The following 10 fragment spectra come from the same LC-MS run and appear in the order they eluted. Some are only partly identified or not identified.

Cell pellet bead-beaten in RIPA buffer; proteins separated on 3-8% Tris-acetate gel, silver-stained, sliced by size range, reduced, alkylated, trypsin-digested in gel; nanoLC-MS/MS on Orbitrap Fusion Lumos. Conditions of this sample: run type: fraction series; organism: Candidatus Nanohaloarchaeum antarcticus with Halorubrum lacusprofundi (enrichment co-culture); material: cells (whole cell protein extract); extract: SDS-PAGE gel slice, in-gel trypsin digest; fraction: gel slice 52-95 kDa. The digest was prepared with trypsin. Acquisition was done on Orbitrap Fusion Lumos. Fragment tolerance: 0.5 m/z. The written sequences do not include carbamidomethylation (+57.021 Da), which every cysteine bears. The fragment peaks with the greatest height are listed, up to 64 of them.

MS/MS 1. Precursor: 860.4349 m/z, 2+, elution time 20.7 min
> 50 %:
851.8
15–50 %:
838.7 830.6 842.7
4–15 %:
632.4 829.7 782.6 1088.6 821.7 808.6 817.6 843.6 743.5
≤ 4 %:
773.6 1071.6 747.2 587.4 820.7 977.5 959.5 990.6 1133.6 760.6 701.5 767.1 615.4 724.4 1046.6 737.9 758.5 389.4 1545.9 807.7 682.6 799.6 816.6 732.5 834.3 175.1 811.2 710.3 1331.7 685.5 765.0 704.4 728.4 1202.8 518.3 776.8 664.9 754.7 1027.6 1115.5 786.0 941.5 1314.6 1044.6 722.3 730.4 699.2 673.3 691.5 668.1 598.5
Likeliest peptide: TRVTERETDNETIR
Probability correct: 0.95
Theoretical neutral mass: 1718.8547 Da
Mass error: +0.3 ppm
Fragment assignments:
175.1	y1
389.4	y3
587.4	b5
615.4	y5-17
632.4	y5
743.5	b6
773.6	b13(2+)
851.8	precursor-18(2+)
959.5	y8-18
977.5	y8
1071.6	b9-17
1088.6	b9
1133.6	y9
1331.7	b11
1545.9	b13

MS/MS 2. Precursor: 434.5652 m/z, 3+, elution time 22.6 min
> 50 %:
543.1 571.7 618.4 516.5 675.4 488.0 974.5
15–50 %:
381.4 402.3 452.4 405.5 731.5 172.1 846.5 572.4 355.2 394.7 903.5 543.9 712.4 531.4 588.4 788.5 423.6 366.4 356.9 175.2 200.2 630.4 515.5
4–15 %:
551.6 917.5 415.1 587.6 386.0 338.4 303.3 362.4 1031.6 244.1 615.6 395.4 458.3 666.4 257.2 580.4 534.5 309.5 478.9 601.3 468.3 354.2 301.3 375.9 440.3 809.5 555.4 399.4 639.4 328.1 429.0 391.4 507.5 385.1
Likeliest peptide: RLDADITDVQR
Probability correct: 0.90
Theoretical neutral mass: 1300.6735 Da
Mass error: +0.2 ppm
Fragment assignments:
175.2	y1
303.3	y2
366.4	y6(2+)
402.3	y3
429.0	precursor-18(3+)
555.4	b10-18(2+)
601.3	y5-17
618.4	y5
666.4	b6-18
731.5	y6
846.5	y7
917.5	y8

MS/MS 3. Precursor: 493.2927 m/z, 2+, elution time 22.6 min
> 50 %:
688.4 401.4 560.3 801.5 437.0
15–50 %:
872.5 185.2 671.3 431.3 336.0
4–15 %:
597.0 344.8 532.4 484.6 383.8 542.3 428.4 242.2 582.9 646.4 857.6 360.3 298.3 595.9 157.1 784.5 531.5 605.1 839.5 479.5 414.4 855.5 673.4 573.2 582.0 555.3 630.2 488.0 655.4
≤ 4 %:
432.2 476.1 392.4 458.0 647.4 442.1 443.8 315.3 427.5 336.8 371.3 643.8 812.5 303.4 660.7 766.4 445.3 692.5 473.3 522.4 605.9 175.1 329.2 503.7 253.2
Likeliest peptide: LALQEAGRK
Probability correct: 0.99
Theoretical neutral mass: 984.5716 Da
Mass error: -0.8 ppm
Fragment assignments:
157.1	a2
185.2	b2
298.3	b3
303.4	y2
344.8	y6(2+)
360.3	y3
401.4	y7(2+)
431.3	y4
432.2	y4 isotope
437.0	y8(2+)
484.6	precursor-18(2+)
542.3	y5-18
555.3	b5
560.3	y5
655.4	a7
671.3	y6-17
688.4	y6
784.5	y7-17
801.5	y7
839.5	b8
855.5	y8-17
872.5	y8

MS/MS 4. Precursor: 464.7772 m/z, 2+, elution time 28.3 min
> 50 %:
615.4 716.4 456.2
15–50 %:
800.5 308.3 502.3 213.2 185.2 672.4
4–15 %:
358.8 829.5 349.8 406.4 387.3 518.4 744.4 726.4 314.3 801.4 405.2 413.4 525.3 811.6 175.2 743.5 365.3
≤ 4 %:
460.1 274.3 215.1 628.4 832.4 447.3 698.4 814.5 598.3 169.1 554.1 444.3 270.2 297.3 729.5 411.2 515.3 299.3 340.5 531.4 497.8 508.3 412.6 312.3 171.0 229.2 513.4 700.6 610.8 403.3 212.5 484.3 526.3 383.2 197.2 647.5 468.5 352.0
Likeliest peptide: VLTPLTER
Probability correct: 0.95
Theoretical neutral mass: 927.5389 Da
Mass error: +1.0 ppm
Fragment assignments:
175.2	y1
185.2	a2
213.2	b2
308.3	y5(2+)
314.3	b3
349.8	y6-18(2+)
358.8	y6(2+)
387.3	y3-18
405.2	y3
406.4	y7-18(2+)
411.2	b4
456.2	precursor-18(2+)
518.4	y4
598.3	y5-17
615.4	y5
698.4	y6-18
716.4	y6
829.5	y7

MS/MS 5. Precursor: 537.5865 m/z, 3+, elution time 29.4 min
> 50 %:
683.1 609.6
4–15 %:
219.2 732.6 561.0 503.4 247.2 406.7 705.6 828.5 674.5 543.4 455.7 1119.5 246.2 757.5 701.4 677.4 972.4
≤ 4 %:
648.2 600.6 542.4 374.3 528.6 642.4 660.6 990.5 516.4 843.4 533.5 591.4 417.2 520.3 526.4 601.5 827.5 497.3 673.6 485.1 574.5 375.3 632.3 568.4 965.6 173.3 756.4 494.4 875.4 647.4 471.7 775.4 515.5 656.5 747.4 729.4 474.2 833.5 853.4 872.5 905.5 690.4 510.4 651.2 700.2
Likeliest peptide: ADAAYNVSVPEGFDR
Probability correct: 0.15
Next best: RKYGDDSGGGGGTPSAK selected as M+1 0.15; none of these 0.70
The fragments do not clearly separate these candidates.
Fragment assignments for the first candidate:
219.2	y3(2+)
503.4	y9(2+)
1119.5	y10

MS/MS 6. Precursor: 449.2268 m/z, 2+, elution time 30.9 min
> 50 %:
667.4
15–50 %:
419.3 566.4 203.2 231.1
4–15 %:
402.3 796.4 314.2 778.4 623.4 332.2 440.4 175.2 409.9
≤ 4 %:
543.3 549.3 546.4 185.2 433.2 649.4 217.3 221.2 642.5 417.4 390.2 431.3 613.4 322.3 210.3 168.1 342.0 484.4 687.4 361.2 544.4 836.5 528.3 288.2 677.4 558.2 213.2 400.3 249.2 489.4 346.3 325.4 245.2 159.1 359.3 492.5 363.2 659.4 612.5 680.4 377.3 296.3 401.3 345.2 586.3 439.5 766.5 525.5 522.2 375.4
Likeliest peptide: no confident match

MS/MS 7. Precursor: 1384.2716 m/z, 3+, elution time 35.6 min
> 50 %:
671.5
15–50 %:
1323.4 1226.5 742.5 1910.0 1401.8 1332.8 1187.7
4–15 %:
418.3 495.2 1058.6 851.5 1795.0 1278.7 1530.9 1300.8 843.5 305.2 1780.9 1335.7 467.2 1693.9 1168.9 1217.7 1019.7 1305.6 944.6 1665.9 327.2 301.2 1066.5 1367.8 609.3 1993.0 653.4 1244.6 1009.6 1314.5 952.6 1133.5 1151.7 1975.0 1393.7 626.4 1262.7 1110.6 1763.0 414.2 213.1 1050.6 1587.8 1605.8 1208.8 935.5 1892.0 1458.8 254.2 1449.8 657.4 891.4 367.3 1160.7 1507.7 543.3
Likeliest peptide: no peptide assigned

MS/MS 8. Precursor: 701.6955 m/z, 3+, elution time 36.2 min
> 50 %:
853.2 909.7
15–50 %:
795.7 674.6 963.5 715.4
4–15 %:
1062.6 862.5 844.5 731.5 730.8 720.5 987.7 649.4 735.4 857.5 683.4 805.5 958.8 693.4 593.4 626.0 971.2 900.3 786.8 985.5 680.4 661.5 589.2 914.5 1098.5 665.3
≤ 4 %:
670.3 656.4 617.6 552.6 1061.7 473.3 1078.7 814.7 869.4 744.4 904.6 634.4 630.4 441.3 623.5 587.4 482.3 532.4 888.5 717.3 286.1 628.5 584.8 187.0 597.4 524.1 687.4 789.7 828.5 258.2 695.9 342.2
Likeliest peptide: no reliable match

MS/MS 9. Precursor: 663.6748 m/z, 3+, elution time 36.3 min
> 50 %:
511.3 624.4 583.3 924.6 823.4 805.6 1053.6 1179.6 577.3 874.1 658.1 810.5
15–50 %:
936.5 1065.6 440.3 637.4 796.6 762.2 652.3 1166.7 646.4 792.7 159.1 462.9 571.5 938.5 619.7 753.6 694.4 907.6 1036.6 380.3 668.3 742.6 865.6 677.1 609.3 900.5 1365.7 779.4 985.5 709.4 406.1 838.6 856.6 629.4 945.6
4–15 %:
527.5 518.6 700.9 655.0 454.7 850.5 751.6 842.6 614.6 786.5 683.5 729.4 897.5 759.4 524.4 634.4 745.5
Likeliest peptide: no peptide assigned

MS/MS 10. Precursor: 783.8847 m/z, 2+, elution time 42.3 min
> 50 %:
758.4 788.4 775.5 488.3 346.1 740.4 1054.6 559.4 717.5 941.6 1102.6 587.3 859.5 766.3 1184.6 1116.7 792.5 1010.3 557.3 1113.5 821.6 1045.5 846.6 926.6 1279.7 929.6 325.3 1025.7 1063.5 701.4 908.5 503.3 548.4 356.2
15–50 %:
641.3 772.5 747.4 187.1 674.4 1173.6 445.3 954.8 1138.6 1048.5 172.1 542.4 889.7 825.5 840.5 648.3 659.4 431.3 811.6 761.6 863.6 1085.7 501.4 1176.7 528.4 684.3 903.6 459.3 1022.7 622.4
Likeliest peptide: not identified